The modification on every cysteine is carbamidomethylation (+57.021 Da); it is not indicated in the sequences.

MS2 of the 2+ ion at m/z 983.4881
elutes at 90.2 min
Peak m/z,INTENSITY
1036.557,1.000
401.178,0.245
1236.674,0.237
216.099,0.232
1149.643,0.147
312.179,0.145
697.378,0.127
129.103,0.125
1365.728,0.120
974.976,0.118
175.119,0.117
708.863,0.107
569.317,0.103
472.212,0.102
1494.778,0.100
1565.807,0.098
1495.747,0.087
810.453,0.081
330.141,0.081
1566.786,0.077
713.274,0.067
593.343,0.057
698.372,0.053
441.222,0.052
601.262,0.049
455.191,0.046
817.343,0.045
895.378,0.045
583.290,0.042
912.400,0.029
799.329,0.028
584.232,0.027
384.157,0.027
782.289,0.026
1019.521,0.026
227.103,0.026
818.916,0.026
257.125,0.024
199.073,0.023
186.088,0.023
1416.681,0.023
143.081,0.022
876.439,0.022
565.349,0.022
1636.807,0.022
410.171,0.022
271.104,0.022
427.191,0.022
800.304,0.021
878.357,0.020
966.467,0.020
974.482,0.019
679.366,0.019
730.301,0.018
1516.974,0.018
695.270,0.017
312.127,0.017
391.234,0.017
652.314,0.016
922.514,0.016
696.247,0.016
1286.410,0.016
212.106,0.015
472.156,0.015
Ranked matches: {"NTNAAEESLPEIQKEHR": "firm"}
Chemical formula: C81H132N26O31
Theoretical neutral mass: 1964.9552 Da
Bonds covered: 14 of 16
Taxon: Homo sapiens
Order not fixed by the main ion series: N1-T2, P10-E11
What each peak is: 143.081 -> internal-AA | 175.119 -> y1 | 186.088 -> internal-NA | 199.073 -> b2-NH3 | 216.099 -> b2 | 227.103 -> internal-PE | 257.125 -> internal-NAA | 312.127 -> b3-H2O | 312.179 -> y2 | 330.141 -> b3 | 384.157 -> b4-NH3 | 401.178 -> b4 | 441.222 -> y3 | 455.191 -> b5-NH3 | 472.212 -> b5 | 569.317 -> y4 | 584.232 -> b6-NH3 | 601.262 -> b6 | 679.366 -> y5-H2O | 697.378 -> y5 | 713.274 -> b7-NH3 | 730.301 -> b7 | 799.329 -> b8-H2O | 800.304 -> b8-NH3 | 810.453 -> y6 | 817.343 -> b8 | 818.916 -> y14^2+ | 912.400 -> b9-H2O | 974.482 -> precursor-H2O^2+ | 974.976 -> precursor-NH3^2+ | 1019.521 -> y8-NH3 | 1036.557 -> y8 | 1149.643 -> y9 | 1236.674 -> y10 | 1365.728 -> y11 | 1494.778 -> y12 | 1565.807 -> y13

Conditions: This sample is of Homo sapiens origin. Conditions of this sample: material: cell line; strain: PEO1. The proteins had been digested by trypsin. Fragmentation | HCD.